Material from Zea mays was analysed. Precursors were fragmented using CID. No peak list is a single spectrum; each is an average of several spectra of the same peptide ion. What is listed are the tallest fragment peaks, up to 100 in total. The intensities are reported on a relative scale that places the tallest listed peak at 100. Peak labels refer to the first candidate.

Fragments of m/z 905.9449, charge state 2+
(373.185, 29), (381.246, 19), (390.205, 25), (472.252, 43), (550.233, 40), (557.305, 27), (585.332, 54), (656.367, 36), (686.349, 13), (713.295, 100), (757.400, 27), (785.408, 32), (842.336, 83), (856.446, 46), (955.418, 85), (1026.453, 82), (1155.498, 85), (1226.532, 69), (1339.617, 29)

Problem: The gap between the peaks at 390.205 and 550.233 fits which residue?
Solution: The match is cysteine (C) with carbamidomethylation: gap 160.028, residue mass 160.031.

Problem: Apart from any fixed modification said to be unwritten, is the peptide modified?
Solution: Yes. Mods: carbamidomethylation on C4 and carbamidomethylation on C12.

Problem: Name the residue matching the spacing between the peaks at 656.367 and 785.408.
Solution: The interval measures 129.041 and matches glutamate (E), residue mass 129.043.

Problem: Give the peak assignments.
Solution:
* 373.185 = internal VLC[+57.0215]
* 390.205 = y3
* 472.252 = b4
* 550.233 = y4
* 585.332 = b5
* 656.367 = b6
* 713.295 = y5
* 785.408 = b7
* 842.336 = y6
* 856.446 = b8
* 955.418 = y7
* 1026.453 = y8
* 1155.498 = y9
* 1226.532 = y10
* 1339.617 = y11

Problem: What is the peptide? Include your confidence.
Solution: VVLC[+57.0215]LAEALEYC[+57.0215]TNR (prob. 0.99)

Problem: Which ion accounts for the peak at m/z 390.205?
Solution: The peak at m/z 390.205 comes from y3, that is, the last 3 residues (TNR), charge 1+.